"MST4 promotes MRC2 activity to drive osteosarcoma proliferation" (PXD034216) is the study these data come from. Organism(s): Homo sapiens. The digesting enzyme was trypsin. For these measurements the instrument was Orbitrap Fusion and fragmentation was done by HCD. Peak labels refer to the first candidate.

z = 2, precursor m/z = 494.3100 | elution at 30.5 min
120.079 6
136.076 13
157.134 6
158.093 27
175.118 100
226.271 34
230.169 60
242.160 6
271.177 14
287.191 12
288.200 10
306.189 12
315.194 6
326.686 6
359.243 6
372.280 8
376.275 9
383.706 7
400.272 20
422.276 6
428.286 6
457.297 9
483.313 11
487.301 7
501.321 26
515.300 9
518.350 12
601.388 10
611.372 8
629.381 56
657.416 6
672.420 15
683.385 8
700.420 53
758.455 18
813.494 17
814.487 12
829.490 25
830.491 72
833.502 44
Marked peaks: 175.118 (y1); 230.169 (intact tag); 629.381 (b4); 700.420 (b5); 158.093 (y1-NH3); 501.321 (b3); 400.272 (b2); 813.494 (b6); 672.420 (a5); 271.177 (y2-NH3); 287.191 (b1); 483.313 (b3-H2O); 288.200 (y2); 601.388 (a4); 683.385 (b5-NH3); 611.372 (b4-H2O); 372.280 (a2); 487.301 (y4); 359.243 (y3)
Candidate peptides:
1. [+229.1629]-GITQALR, 0.65
2. [+229.1629]-GLTQALR, 0.35
Leucine and isoleucine cannot be told apart here.
Neutral mass: 986.605 Da